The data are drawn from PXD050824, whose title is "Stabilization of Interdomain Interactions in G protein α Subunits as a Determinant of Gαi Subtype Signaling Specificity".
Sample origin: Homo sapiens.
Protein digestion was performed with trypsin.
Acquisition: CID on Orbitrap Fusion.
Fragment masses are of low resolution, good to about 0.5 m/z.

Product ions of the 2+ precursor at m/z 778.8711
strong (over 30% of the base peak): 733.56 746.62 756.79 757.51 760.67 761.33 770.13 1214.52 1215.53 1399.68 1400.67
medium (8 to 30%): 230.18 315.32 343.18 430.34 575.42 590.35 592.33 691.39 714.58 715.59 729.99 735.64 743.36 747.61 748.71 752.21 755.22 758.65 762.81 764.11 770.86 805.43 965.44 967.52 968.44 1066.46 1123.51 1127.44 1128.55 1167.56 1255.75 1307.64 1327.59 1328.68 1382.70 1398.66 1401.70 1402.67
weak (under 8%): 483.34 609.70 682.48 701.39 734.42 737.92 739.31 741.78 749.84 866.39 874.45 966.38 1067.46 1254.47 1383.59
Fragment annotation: 592.33 is y6+ | 752.21 is y7+ | 866.39 is y8+ | 967.52 is y9+ | 1127.44 is y10+ | 1214.52 is y11+ | 343.18 is b1+ | 430.34 is b2+ | 590.35 is b3+ | 691.39 is b4+ | 805.43 is b5+ | 965.44 is b6+ | 1066.46 is b7+ | 1167.56 is b8+ | 1254.47 is b9+ | 1382.70 is b11+ | 1307.64 is b10-H2O+ | 315.32 is a1+ | 770.13 is prec-H2O++ | 968.44 is y9+ isotope | 1067.46 is b7+ isotope | 1128.55 is y10+ isotope | 1215.53 is y11+ isotope | 1383.59 is b11+ isotope
Hits:
* (+229.16)-LSC(+57.02)TNC(+57.02)TTSAGR (prob. 99%)
Modifications: a TMT 6/10/11-plex tag on the N-terminus, carbamidomethylation on C3 and carbamidomethylation on C6
Chemical formula: C57[13C]4H106N19[15N]O23S2
Mass error: -0.6 ppm
Explained intensity: 40%
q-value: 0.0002
Organism: Homo sapiens
Neutral mass: 1555.728 Da